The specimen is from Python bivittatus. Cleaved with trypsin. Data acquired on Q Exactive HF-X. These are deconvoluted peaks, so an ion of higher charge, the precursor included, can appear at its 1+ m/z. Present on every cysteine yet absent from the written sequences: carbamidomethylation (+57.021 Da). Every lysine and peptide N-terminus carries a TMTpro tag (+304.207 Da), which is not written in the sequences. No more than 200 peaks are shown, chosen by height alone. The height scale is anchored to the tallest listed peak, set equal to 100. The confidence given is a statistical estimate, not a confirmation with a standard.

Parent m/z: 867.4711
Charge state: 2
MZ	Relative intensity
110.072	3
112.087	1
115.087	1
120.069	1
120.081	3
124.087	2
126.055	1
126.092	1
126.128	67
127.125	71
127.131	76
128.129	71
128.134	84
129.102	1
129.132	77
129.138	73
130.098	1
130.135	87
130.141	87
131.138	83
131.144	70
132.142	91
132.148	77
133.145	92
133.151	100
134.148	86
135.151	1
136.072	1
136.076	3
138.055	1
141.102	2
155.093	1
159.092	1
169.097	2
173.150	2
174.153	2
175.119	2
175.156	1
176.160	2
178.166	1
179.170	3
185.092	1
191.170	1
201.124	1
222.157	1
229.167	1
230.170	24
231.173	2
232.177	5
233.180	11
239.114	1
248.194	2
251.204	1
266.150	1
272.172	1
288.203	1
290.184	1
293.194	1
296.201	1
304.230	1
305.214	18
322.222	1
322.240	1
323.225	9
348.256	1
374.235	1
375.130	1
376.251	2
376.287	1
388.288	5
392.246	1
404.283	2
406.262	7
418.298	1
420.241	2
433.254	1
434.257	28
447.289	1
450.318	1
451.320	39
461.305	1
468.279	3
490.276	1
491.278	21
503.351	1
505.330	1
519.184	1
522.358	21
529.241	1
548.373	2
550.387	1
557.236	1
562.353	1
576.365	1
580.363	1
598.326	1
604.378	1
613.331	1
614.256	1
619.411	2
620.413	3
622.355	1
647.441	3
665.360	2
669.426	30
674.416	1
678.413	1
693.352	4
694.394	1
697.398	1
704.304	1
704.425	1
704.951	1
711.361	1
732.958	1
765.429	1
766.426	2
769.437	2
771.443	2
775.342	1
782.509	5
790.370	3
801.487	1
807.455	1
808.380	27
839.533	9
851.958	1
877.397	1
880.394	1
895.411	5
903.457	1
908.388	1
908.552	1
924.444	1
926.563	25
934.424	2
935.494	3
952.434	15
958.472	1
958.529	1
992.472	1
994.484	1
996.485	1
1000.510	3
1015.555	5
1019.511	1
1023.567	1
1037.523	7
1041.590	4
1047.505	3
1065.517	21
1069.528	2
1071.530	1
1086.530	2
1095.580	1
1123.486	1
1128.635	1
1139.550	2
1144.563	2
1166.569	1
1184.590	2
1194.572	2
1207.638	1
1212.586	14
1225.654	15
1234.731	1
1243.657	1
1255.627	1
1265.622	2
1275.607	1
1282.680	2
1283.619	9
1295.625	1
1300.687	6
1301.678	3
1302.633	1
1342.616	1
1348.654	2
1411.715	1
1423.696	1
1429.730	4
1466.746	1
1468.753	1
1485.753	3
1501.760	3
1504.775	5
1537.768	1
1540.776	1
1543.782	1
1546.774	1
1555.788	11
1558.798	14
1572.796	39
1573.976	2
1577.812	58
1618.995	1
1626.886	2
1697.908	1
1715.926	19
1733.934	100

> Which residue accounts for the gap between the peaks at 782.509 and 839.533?
The gap is 57.024, which matches glycine (G), residue mass 57.021.

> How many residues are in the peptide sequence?
Residues: 10.

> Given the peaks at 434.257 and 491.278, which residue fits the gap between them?
Subtraction gives 57.021, which matches the residue mass of glycine (G) (57.021).

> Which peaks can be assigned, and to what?
451.320 is y1 +K | 522.358 is y2 +A | 669.426 is y3 +F | 782.509 is y4 +I | 839.533 is y5 +G | 926.563 is y6 +S | 1041.590 is y7 +D | 1243.657 is y8 +W[Oxidation] | 1300.687 is y9 +G | 434.257 is b1 +E | 491.278 is b2 +G | 693.352 is b3 +W[Oxidation] | 808.380 is b4 +D | 895.411 is b5 +S | 952.434 is b6 +G | 1065.517 is b7 +I | 1212.586 is b8 +F | 1283.619 is b9 +A | 505.330 is y2-NH3 | 908.552 is y6-H2O | 1225.654 is y8-H2O | 613.331 is y8-H2O^2 | 1282.680 is y9-H2O | 790.370 is b4-H2O | 877.397 is b5-H2O | 934.424 is b6-H2O | 1047.505 is b7-H2O | 1194.572 is b8-H2O | 1265.622 is b9-H2O | 406.262 is a1 | 665.360 is a3 | 924.444 is a6 | 1037.523 is a7 | 1184.590 is a8 | 1255.627 is a9 | 1733.934 is p | 375.130 is GW[Oxidation]D internal | 120.081 is F immonium | 159.092 is W immonium | 305.214 is whole tag | 126.128 is tag reporter | 127.125 is tag reporter | 127.131 is tag reporter | 128.129 is tag reporter | 128.134 is tag reporter | 129.132 is tag reporter | 129.138 is tag reporter | 130.135 is tag reporter | 130.141 is tag reporter | 131.138 is tag reporter | 131.144 is tag reporter | 132.142 is tag reporter | 132.148 is tag reporter | 133.145 is tag reporter | 133.151 is tag reporter | 134.148 is tag reporter | 135.151 is tag reporter

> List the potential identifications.
EGW[Oxidation]DSGIFAK (probable)

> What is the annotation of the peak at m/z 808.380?
m/z 808.380 is assigned as b4, that is, the first 4 residues (EGWD), charge 1+.

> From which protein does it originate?
acetyl-CoA C-acetyltransferase (ACAT1, A0A9F2R6Q9), residues 212 to 221.